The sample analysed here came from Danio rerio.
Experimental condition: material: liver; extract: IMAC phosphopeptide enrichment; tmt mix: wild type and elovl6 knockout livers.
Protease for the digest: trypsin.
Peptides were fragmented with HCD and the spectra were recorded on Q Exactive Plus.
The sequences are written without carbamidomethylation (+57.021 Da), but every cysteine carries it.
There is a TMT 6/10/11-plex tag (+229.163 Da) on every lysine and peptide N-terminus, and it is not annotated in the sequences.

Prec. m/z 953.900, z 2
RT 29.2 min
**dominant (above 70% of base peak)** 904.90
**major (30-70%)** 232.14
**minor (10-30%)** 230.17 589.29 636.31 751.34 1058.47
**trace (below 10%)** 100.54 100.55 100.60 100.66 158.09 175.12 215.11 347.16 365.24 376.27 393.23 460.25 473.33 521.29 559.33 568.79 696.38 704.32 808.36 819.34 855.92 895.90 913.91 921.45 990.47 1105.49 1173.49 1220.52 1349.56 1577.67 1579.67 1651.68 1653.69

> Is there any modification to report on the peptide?
Yep: phosphorylation on S7.

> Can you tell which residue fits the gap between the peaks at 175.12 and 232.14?
Delta = 57.02; match: glycine (G) (residue mass 57.02).

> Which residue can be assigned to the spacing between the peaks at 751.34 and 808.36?
It works out to 57.02, which fits glycine (G) (residue mass 57.02).

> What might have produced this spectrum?
YQDDGIS(+79.97)DDEIDGR (firm, 99%)

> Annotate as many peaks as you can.
904.90: precursor-H3PO4²⁺
232.14: y(2)
751.34: b(4)
1058.47: y(10)-H3PO4
636.31: b(3)
230.17: cleaved tag
589.29: y(5)
704.32: y(6)
393.23: b(1)
1577.67: b(12)-H3PO4
1105.49: b(8)-H3PO4
1220.52: b(9)-H3PO4
175.12: y(1)
1173.49: y(11)-H3PO4
521.29: b(2)
460.25: y(4)
365.24: a(1)
1349.56: b(10)-H3PO4
347.16: y(3)
819.34: y(7)
808.36: b(5)
921.45: b(6)
990.47: b(7)-H3PO4
158.09: y(1)-NH3
215.11: y(2)-NH3

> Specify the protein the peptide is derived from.
[histone H3]-dimethyl-L-lysine(36) demethylase (kdm2aa, A0A8M2B724), residues 45 to 58.

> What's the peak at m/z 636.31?
Peak at m/z 636.31, assigned b(3): the first 3 residues (YQD), charge 1+.